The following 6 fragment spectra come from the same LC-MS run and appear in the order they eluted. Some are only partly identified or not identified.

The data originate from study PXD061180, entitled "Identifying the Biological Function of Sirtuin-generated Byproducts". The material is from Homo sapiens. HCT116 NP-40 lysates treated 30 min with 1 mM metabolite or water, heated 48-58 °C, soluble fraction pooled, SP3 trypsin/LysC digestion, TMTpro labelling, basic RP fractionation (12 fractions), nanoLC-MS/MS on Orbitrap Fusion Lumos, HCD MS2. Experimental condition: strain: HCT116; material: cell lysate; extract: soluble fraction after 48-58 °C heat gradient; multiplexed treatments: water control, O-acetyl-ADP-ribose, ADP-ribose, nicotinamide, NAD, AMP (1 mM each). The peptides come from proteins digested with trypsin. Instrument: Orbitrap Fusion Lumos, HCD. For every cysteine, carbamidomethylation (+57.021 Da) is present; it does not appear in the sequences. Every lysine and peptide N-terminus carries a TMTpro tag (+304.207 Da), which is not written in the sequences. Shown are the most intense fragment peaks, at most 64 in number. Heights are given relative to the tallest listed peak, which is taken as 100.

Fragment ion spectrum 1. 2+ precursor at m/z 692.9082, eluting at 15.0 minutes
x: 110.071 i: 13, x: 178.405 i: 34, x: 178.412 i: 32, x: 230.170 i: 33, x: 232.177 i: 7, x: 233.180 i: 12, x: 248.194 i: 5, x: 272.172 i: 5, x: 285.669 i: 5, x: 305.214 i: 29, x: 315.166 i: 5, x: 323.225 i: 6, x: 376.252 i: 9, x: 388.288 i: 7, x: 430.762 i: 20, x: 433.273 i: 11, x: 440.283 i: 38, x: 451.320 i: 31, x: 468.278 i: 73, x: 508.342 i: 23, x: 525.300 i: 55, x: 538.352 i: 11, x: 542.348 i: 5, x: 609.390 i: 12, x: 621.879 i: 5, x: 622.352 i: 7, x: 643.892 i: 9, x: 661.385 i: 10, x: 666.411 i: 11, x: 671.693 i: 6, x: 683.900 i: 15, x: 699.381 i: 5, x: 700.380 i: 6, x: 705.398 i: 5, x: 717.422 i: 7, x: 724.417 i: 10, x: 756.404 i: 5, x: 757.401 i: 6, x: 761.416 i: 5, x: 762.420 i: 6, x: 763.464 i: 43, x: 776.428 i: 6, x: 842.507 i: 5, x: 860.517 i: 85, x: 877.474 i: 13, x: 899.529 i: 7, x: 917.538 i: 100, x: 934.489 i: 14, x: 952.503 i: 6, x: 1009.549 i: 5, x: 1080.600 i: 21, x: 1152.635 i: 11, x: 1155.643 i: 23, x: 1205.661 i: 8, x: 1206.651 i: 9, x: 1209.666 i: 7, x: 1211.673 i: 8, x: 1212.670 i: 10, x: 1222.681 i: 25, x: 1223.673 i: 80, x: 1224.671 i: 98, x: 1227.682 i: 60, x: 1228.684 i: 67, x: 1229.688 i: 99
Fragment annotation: 451.320 = y1 +K, 508.342 = y2 +G, 609.390 = y3 +T, 666.411 = y4 +G, 763.464 = y5 +P, 860.517 = y6 +P, 430.762 = y6²⁺, 917.538 = y7 +G, 468.278 = b1 +Y, 525.300 = b2 +G, 622.352 = b3 +P, 776.428 = b5 +PG, 877.474 = b6 +T, 934.489 = b7 +G, 842.507 = y6-H2O, 899.529 = y7-H2O, 440.283 = a1, 683.900 = prec-H2O²⁺, 305.214 = intact tag
Putative IDs:
  YGPPGTGK (confidence 0.99)

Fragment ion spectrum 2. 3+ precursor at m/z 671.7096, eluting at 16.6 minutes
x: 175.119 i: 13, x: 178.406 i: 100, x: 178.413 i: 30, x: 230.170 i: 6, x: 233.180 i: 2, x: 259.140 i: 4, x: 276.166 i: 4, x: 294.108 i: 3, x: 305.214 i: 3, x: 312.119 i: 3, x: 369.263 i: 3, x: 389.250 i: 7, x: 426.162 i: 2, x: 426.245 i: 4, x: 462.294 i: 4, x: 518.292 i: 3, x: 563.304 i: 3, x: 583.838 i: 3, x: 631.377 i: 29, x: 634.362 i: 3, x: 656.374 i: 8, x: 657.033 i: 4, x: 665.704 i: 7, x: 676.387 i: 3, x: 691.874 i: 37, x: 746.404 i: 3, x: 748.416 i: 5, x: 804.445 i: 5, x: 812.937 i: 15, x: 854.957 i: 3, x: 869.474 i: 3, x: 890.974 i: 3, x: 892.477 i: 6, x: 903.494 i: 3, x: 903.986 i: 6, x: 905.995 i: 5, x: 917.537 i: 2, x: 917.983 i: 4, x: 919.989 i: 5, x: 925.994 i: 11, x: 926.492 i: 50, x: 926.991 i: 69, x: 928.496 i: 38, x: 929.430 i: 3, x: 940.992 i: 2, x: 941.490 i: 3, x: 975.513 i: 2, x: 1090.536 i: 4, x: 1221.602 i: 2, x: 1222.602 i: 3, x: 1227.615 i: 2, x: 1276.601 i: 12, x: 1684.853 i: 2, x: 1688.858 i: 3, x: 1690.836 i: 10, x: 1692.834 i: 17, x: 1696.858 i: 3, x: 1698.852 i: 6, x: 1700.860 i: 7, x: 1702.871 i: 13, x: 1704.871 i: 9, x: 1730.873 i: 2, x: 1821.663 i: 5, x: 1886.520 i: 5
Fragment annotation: 175.119 = y1 +R, 276.166 = y2 +T, 389.250 = y3 +I, 518.292 = y4 +E, 631.377 = y5 +I, 746.404 = y6 +D, 975.513 = y8 +QT, 1090.536 = y9 +S[Formyl], 1276.601 = y11 +GE, 369.263 = b1²⁺ +K, 462.294 = b3²⁺ +GE, 583.838 = b5²⁺ +S[Formyl]Q, 634.362 = b6²⁺ +T, 691.874 = b7²⁺ +D, 748.416 = b8²⁺ +I, 812.937 = b9²⁺ +E, 869.474 = b10²⁺ +I, 259.140 = y2-NH3, 665.704 = prec-H2O³⁺, 305.214 = intact tag
Putative IDs:
  KGES[Formyl]QTDIEITR (confidence 0.90)

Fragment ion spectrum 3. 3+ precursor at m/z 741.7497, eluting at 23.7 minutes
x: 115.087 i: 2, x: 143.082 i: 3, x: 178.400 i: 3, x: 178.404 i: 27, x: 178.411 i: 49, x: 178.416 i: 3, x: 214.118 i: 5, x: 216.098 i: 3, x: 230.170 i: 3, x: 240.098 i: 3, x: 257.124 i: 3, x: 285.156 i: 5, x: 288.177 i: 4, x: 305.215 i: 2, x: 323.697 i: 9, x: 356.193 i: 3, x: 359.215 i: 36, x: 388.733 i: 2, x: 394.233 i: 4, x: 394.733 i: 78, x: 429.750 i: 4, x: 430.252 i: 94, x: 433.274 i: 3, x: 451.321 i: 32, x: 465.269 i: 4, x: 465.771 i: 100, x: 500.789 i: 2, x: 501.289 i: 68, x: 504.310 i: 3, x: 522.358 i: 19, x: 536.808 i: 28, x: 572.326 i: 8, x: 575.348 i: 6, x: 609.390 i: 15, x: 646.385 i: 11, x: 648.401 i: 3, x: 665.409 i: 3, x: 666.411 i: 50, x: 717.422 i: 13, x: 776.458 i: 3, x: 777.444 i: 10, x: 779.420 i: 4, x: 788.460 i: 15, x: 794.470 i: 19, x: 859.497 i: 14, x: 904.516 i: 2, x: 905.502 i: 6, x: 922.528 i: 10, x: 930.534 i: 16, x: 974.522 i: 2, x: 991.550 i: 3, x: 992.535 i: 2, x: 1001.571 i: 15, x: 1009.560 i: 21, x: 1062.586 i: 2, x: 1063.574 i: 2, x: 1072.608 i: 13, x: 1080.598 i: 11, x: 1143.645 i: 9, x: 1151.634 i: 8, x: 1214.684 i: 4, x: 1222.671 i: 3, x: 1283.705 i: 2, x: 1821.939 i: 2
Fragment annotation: 451.321 = y1 +K, 522.358 = y2 +A, 609.390 = y3 +S, 666.411 = y4 +G, 794.470 = y5 +Q, 922.528 = y6 +Q, 1009.560 = y7 +S, 1080.598 = y8 +A, 1151.634 = y9 +A, 1222.671 = y10 +A, 433.274 = b1 +Q, 504.310 = b2 +A, 575.348 = b3 +A, 646.385 = b4 +A, 717.422 = b5 +A, 788.460 = b6 +A, 859.497 = b7 +A, 930.534 = b8 +A, 1001.571 = b9 +A, 1072.608 = b10 +A, 1143.645 = b11 +A, 1214.684 = b12 +A, 648.401 = y4-H2O, 776.458 = y5-H2O, 777.444 = y5-NH3, 388.733 = y5-H2O²⁺, 904.516 = y6-H2O, 905.502 = y6-NH3, 991.550 = y7-H2O, 992.535 = y7-NH3, 1062.586 = y8-H2O, 1063.574 = y8-NH3, 1283.705 = b13-H2O, 214.118 = internal AAA, 216.098 = internal GSA, 285.156 = internal AAAA, 305.215 = intact tag
Putative IDs:
  QAAAAAAAAAAASQQGSAK (confidence 0.99)

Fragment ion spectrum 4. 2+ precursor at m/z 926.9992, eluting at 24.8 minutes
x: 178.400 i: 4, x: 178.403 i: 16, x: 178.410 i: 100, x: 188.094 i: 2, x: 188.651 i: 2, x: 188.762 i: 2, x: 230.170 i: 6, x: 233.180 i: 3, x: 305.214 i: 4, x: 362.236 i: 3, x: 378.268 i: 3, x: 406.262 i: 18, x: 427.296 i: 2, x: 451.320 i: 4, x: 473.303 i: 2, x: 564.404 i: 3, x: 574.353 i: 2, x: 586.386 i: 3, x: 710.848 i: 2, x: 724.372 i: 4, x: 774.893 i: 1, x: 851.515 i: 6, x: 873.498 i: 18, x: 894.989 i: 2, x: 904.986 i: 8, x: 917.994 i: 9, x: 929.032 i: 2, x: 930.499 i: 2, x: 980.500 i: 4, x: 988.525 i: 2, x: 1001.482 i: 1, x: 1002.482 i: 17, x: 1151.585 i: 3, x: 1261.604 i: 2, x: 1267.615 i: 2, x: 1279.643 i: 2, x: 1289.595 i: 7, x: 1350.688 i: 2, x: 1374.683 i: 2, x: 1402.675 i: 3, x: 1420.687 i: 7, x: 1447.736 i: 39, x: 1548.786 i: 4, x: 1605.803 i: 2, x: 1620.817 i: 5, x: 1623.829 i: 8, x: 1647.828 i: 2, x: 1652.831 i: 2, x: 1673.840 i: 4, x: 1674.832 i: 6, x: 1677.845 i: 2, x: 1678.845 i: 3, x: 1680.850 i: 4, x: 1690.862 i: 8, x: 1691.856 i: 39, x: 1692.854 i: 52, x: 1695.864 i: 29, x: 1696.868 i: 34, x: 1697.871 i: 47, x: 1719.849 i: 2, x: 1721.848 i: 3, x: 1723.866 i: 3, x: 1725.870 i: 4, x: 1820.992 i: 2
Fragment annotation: 451.320 = y1 +K, 564.404 = y2 +L, 873.498 = y5 +ASE[Cation:Na], 988.525 = y6 +D, 1151.585 = y7 +Y, 1279.643 = y8 +Q, 1350.688 = y9 +A, 1447.736 = y10 +P, 724.372 = y10²⁺, 406.262 = b1 +T, 574.353 = b3 +PA, 980.500 = b6 +QYD, 1289.595 = b9 +ASE[Cation:Na], 1402.675 = b10 +L, 378.268 = a1, 1261.604 = a9, 1374.683 = a10, 917.994 = prec-H2O²⁺, 305.214 = intact tag
Putative IDs:
  TPAQYDASELK + a sodium ion in place of a proton (+21.982 Da) (site open) (confidence 0.90)

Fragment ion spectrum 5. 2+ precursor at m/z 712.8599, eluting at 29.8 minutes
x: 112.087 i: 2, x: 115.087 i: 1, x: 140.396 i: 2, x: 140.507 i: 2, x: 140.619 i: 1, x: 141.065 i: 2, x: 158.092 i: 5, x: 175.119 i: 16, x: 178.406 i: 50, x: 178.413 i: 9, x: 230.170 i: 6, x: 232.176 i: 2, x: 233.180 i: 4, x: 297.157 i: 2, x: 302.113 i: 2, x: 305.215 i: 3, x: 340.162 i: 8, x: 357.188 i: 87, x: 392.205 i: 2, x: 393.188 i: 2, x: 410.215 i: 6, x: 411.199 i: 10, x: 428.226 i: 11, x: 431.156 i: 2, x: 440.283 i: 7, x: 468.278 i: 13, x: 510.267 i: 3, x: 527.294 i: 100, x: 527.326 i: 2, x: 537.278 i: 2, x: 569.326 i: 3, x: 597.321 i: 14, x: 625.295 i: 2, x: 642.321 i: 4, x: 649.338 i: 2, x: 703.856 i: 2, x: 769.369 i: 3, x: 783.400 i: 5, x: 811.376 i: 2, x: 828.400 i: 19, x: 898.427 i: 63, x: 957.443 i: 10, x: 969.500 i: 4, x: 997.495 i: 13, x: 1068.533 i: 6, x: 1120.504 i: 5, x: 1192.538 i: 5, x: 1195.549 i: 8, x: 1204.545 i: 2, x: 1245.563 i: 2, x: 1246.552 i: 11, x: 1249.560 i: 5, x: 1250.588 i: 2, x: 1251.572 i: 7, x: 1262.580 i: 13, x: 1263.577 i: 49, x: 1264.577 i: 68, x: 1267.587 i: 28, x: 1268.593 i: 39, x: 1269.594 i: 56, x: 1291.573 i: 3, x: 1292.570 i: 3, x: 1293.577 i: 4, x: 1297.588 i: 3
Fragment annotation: 175.119 = y1 +R, 357.188 = y3 +E[Dehydrated]A, 428.226 = y4 +A, 527.294 = y5 +V, 642.321 = y6 +D, 828.400 = y7 +W, 957.443 = y8 +E, 468.278 = b1 +Y, 597.321 = b2 +E, 783.400 = b3 +W, 898.427 = b4 +D, 997.495 = b5 +V, 1068.533 = b6 +A, 158.092 = y1-NH3, 340.162 = y3-NH3, 410.215 = y4-H2O, 411.199 = y4-NH3, 510.267 = y5-NH3, 625.295 = y6-NH3, 811.376 = y7-NH3, 440.283 = a1, 569.326 = a2, 969.500 = a5, 703.856 = prec-H2O²⁺, 302.113 = internal WD, 431.156 = internal EWD, 112.087 = R-NH3 immonium, 305.215 = intact tag
Putative IDs:
  YEWDVAE[Dehydrated]AR (confidence 0.90)

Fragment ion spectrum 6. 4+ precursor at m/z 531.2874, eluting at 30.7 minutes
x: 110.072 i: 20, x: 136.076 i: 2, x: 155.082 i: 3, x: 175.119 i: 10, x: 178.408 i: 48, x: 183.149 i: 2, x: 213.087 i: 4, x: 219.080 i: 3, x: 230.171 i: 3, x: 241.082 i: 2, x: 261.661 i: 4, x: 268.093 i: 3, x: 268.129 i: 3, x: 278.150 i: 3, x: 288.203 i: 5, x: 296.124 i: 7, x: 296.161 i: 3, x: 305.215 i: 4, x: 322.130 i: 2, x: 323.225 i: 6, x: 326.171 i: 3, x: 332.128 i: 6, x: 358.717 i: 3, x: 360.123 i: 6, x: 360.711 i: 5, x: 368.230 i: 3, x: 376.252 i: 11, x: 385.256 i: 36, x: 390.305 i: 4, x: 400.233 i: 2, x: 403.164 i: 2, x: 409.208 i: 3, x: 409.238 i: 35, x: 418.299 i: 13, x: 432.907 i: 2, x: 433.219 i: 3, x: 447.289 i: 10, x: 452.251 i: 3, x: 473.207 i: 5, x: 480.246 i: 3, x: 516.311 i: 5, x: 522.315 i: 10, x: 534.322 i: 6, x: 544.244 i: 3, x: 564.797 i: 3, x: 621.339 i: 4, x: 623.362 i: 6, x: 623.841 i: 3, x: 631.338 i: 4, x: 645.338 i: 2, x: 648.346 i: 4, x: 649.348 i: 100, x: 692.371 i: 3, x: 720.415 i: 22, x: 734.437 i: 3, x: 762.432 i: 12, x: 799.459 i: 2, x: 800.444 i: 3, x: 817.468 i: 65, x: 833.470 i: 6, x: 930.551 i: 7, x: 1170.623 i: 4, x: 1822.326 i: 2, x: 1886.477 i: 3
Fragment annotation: 175.119 = y1 +R, 288.203 = y2 +I, 385.256 = y3 +P, 522.315 = y4 +H, 261.661 = y4²⁺, 623.362 = y5 +T, 720.415 = y6 +P, 360.711 = y6²⁺, 817.468 = y7 +P, 409.238 = y7²⁺, 930.551 = y8 +L, 645.338 = y11²⁺ +M[Oxidation]T[Dehydrated]E, 376.252 = b1 +A, 447.289 = b2 +A, 534.322 = b3 +S, 649.348 = b4 +D, 762.432 = b5 +I, 833.470 = b6 +A, 368.230 = y3-NH3, 799.459 = y7-H2O, 800.444 = y7-NH3, 400.233 = y7-H2O²⁺, 516.311 = b3-H2O, 631.338 = b4-H2O, 734.437 = a5, 213.087 = internal T[Dehydrated]E, 219.080 = internal AM[Oxidation], 278.150 = internal PPT-H2O, 296.161 = internal PPT, 326.171 = internal T[Dehydrated]EL, 360.123 = internal M[Oxidation]T[Dehydrated]E, 433.219 = internal PPTH, 473.207 = internal M[Oxidation]T[Dehydrated]EL, 110.072 = H immonium, 305.215 = intact tag
Putative IDs:
  AASDIAM[Oxidation]T[Dehydrated]ELPPTHPIR (confidence 0.55)
  AASDIAM[Oxidation]TE[Dehydrated]LPPTHPIR (confidence 0.30)